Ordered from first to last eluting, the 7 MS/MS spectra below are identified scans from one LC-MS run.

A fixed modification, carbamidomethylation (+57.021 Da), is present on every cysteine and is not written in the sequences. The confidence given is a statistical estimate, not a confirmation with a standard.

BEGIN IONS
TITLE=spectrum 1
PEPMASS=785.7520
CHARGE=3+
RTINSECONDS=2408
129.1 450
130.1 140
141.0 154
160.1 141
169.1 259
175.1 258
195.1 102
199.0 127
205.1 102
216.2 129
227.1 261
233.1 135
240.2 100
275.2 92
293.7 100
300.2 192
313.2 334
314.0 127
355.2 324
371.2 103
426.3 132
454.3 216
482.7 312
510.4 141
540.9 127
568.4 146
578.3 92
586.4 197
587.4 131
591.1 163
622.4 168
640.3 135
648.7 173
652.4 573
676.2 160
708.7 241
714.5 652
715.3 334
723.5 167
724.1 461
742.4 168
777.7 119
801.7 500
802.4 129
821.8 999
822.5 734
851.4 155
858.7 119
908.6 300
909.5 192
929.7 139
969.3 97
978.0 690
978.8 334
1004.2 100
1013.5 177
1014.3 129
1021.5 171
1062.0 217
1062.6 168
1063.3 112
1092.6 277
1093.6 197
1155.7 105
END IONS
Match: ADPEKVNPNGGAIALGHPLGATGAK
Match confidence: probable, 90%
Species: Mycolicibacterium smegmatis
Annotated peaks: y1-H2O = 129.1, b2-H2O = 169.1, y3 = 275.2, b6-H2O = 622.4, b6 = 640.3, y21^3 = 648.7, y8 = 714.5, y8 M+1 = 715.3, y23^3 or b15^2 = 724.1, y18^2 = 801.7, b17^2 = 821.8, b8 or y9 = 851.4, y19^2 = 858.7, y10 = 908.6, y10 M+1 = 909.5, y11 = 1021.5, b11-NH3 = 1062.6, y12 = 1092.6, y12 M+1 = 1093.6

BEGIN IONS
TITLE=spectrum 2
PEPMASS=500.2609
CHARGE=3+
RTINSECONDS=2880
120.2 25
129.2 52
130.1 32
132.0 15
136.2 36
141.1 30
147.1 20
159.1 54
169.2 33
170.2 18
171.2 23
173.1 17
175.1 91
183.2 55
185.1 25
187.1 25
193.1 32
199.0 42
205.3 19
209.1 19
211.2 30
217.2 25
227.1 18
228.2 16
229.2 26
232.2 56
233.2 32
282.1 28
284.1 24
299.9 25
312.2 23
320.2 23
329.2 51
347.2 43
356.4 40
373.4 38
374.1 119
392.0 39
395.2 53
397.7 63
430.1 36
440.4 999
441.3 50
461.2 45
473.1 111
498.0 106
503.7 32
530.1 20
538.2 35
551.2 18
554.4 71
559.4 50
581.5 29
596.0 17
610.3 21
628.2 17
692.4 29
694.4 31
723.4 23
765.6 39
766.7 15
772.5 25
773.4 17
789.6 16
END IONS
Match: EDM[+15.9949]IDPAILRPGR
Match confidence: confident, 99%
Species: Mycolicibacterium smegmatis
Annotated peaks: y1 = 175.1, a2 = 217.2, y2 = 232.2, y3 = 329.2, y6^2 = 356.4, b3-H2O = 374.1, y8^2 = 440.4, y9^2 = 498.0, y10^2 = 554.4

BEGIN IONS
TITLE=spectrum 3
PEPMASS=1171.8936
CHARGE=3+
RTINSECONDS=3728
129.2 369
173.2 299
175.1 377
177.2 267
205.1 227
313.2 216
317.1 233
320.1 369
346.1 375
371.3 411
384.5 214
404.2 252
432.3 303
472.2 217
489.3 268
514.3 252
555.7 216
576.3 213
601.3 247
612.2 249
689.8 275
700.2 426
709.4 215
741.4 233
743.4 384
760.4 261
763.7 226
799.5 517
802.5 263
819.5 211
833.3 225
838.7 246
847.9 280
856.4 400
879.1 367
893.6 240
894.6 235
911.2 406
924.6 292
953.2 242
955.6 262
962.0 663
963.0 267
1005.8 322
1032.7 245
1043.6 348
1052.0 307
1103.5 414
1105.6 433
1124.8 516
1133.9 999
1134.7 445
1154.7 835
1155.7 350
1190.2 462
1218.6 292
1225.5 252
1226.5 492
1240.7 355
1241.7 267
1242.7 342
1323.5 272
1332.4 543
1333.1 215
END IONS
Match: GFDGASCGVNVAIGAQSPDIAQGVDTAHETRVEGK
Match confidence: probable, 90%
Species: Mycolicibacterium smegmatis
Annotated peaks: y1-H2O = 129.2, a2 = 177.2, b2 = 205.1, b3 = 320.1, y4 = 432.3, y15^2 = 799.5, b9-H2O = 833.3, b19-H2O^2 = 893.6, y8 = 955.6, y18^2 = 962.0, y19^2 = 1005.8, y22^2 = 1133.9, y23^2 = 1190.2, y24^2 or y11-NH3 = 1225.5, y11 = 1242.7, y26^2 = 1332.4

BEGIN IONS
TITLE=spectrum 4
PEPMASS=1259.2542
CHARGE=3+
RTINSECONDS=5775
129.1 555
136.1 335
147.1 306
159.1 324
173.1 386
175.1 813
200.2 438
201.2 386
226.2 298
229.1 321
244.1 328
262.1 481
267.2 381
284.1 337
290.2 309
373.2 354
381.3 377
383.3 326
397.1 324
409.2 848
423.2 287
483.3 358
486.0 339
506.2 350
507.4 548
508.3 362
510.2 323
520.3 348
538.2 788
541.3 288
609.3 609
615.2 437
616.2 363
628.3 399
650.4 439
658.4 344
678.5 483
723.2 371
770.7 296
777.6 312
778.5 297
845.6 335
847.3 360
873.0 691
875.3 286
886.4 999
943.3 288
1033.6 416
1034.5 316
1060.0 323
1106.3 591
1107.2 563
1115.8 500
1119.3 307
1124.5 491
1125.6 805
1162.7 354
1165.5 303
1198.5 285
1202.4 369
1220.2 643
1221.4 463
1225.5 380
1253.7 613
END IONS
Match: DGVHEAGGYPLEFGTISVSDGISMGHEGMHFSLVSR
Match confidence: probable, 90%
Species: Mycolicibacterium smegmatis
Annotated peaks: immonium Y = 136.1, b2 = 173.1, y1 = 175.1, a3 = 244.1, y2 = 262.1, b4 = 409.2, y7^2 = 423.2, b5 = 538.2, b6 = 609.3, b8 = 723.2, y7 = 845.6, b9 = 886.4, y9 = 1033.6, y9 M+1 = 1034.5, b12 = 1225.5

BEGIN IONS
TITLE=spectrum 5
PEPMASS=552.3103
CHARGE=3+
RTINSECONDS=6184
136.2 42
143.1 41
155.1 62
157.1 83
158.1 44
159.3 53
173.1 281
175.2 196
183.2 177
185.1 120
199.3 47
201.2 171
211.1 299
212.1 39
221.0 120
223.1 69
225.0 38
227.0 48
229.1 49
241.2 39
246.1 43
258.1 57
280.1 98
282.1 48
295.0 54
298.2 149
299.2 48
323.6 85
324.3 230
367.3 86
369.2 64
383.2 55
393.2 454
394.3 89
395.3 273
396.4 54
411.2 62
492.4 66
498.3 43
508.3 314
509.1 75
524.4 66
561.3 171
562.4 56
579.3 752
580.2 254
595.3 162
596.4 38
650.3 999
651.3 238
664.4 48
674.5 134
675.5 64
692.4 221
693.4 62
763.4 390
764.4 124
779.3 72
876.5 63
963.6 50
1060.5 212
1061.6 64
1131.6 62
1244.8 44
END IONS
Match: AEPLIAPSILAADFAR
Match confidence: confident, 99%
Species: Mycolicibacterium smegmatis
Annotated peaks: y1-H2O = 157.1, a2 = 173.1, y1 = 175.2, b2 = 201.2, y2-NH3 = 229.1, y2 = 246.1, b3-H2O = 280.1, b3 = 298.2, y3 = 393.2, y3 M+1 = 394.3, b4 = 411.2, y4 = 508.3, y4 M+1 = 509.1, b5 = 524.4, y5-H2O = 561.3, y5 = 579.3, y5 M+1 = 580.2, b6 = 595.3, b6 M+1 = 596.4, y6 = 650.3, y6 M+1 = 651.3, a7 = 664.4, b7-H2O = 674.5, b7-H2O M+1 = 675.5, b7 = 692.4, b7 M+1 = 693.4, y7 = 763.4, y7 M+1 = 764.4, b8 = 779.3, y8 = 876.5, y9 = 963.6, y10 = 1060.5, y10 M+1 = 1061.6, y11 = 1131.6

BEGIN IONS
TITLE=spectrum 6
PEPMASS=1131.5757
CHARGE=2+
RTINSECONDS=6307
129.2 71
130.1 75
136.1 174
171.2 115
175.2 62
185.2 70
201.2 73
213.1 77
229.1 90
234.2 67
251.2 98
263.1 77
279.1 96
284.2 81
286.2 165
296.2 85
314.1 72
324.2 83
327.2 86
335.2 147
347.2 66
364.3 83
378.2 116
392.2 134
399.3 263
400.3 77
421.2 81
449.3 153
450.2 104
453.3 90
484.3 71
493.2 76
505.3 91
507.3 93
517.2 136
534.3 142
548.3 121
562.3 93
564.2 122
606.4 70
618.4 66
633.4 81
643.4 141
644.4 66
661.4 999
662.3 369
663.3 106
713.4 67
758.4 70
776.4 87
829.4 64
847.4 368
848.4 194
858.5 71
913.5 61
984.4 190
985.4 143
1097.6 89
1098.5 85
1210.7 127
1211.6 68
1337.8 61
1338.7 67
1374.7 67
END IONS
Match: LGLDYVDLYLIHWPGGDTSK
Match confidence: confident, 99%
Species: Mycolicibacterium smegmatis
Annotated peaks: y1-H2O = 129.2, y1-NH3 = 130.1, immonium Y = 136.1, b2 = 171.2, y2 = 234.2, b3 = 284.2, y3 = 335.2, b4 = 399.3, b4 M+1 = 400.3, y4 = 450.2, y5 = 507.3, a5 = 534.3, b5 = 562.3, y6 = 564.2, a6 = 633.4, b6-H2O or y7-H2O = 643.4, y7 or b6 = 661.4, b7-H2O = 758.4, b7 = 776.4, y8-H2O = 829.4, y8 = 847.4, y8 M+1 = 848.4, y9 = 984.4, y9 M+1 = 985.4, y10 = 1097.6, y11 = 1210.7, y11 M+1 = 1211.6

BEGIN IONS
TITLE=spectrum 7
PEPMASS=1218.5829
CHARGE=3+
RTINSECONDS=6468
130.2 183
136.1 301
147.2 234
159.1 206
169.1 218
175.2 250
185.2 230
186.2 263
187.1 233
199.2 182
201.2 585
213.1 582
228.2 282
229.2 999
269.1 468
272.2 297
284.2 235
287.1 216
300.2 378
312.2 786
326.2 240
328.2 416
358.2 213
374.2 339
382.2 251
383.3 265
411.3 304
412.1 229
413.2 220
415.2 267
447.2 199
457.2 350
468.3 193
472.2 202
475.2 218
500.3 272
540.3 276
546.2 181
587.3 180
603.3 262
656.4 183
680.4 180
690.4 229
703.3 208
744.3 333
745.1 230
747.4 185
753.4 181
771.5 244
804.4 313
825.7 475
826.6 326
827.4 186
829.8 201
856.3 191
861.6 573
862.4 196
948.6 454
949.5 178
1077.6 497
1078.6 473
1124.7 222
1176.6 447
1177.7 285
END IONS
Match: DLVEDEGSGDIDFLVQGTLYPDVVESGGGSGTANIK
Match confidence: probable, 90%
Species: Mycolicibacterium smegmatis
Annotated peaks: immonium Y = 136.1, y1 = 147.2, a2 = 201.2, b2 = 229.2, a3 = 300.2, b3 = 328.2, y3 = 374.2, b4 = 457.2, y5 = 546.2, y6 = 603.3, y7 = 690.4, y8 = 747.4, y9 = 804.4, y10 = 861.6, y10 M+1 = 862.4, y11 = 948.6, y11 M+1 = 949.5, y12 = 1077.6, y13 = 1176.6, y13 M+1 = 1177.7

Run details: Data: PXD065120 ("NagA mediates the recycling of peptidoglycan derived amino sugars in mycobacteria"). Sample source (organism): Mycolicibacterium smegmatis. The sample: material: whole cells; medium: Middlebrook 7H9; time: mid-exponential phase (OD600 0.8); genotype: wild type. Digestion protease: trypsin. Instrument = Orbitrap Fusion. Fragment masses are of low resolution, good to about 0.5 m/z.